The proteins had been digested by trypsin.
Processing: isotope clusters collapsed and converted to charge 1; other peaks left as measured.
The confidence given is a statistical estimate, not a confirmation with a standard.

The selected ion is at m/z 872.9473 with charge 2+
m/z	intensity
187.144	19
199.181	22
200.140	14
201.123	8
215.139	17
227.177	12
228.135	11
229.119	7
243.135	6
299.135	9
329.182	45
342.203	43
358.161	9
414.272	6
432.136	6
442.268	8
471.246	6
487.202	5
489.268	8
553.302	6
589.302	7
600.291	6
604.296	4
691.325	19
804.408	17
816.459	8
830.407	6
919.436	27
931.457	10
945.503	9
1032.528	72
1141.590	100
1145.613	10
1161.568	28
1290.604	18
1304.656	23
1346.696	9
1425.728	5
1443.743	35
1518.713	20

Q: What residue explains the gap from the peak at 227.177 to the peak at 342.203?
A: The gap is 115.026, which matches aspartate (D), residue mass 115.027.

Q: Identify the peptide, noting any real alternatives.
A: LLDLEELDLSDNDIK
Confidence in the match: almost certain
Not ruled out: nothing close

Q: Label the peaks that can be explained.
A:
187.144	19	unknown
199.181	22	a2
200.140	14	unknown
201.123	8	internal LS
215.139	17	internal LE-CO
227.177	12	b2
228.135	11	unknown
229.119	7	internal LD
243.135	6	internal LE
299.135	9	unknown
329.182	45	unknown
342.203	43	b3
358.161	9	internal DLE
414.272	6	unknown
432.136	6	internal SDND
442.268	8	unknown
471.246	6	internal LDLE
487.202	5	internal DLEE
489.268	8	y4
553.302	6	unknown
589.302	7	unknown
600.291	6	unknown
604.296	4	y5
691.325	19	y6
804.408	17	y7
816.459	8	unknown
830.407	6	unknown
919.436	27	y8
931.457	10	unknown
945.503	9	unknown
1032.528	72	y9
1141.590	100	b10
1145.613	10	unknown
1161.568	28	y10
1290.604	18	y11
1304.656	23	unknown
1346.696	9	unknown
1425.728	5	unknown
1443.743	35	unknown
1518.713	20	y13

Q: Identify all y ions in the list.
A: y4, y5, y6, y7, y8, y9, y10, y11 and y13.

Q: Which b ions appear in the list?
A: b2, b3 and b10.

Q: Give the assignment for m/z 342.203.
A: Assignment for m/z 342.203: b3, i.e. the first 3 residues (LLD), charge 1+.